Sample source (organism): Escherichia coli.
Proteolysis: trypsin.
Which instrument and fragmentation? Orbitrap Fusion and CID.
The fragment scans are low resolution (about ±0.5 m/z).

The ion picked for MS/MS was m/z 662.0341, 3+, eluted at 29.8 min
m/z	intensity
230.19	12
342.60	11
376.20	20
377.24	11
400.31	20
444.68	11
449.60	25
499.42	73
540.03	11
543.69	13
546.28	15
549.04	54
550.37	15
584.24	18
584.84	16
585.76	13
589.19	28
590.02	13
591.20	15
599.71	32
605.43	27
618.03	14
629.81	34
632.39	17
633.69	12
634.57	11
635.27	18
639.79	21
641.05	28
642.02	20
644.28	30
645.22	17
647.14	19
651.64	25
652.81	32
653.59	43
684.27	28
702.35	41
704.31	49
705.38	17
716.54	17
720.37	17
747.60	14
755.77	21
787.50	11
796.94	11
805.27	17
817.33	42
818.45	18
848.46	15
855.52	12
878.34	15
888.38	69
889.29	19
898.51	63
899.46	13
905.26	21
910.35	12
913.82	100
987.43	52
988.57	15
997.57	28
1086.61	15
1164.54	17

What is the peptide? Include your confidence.
[+229.1629]-AVTNSPVVVALDYHNR - confident

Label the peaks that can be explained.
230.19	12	unknown
342.60	11	unknown
376.20	20	unknown
377.24	11	unknown
400.31	20	unknown
444.68	11	y7^2
449.60	25	unknown
499.42	73	b8^2
540.03	11	b9-H2O^2
543.69	13	y9^2
546.28	15	unknown
549.04	54	b9^2
550.37	15	unknown
584.24	18	b10^2 or y10-H2O^2
584.84	16	unknown
585.76	13	unknown
589.19	28	y4
590.02	13	y4 isotope
591.20	15	unknown
599.71	32	unknown
605.43	27	unknown
618.03	14	unknown
629.81	34	unknown
632.39	17	unknown
633.69	12	unknown
634.57	11	unknown
635.27	18	unknown
639.79	21	unknown
641.05	28	b11^2
642.02	20	unknown
644.28	30	unknown
645.22	17	unknown
647.14	19	unknown
651.64	25	unknown
652.81	32	unknown
653.59	43	unknown
684.27	28	unknown
702.35	41	b5
704.31	49	y5
705.38	17	y5 isotope
716.54	17	unknown
720.37	17	unknown
747.60	14	unknown
755.77	21	unknown
787.50	11	unknown
796.94	11	unknown
805.27	17	unknown
817.33	42	y6
818.45	18	y6 isotope
848.46	15	b14^2
855.52	12	unknown
878.34	15	unknown
888.38	69	y7
889.29	19	y7 isotope
898.51	63	b7
899.46	13	b7 isotope
905.26	21	unknown
910.35	12	unknown
913.82	100	unknown
987.43	52	y8
988.57	15	y8 isotope
997.57	28	b8
1086.61	15	y9
1164.54	17	unknown

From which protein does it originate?
Orotidine 5'-phosphate decarboxylase (pyrF, P58640), residues 11 to 26.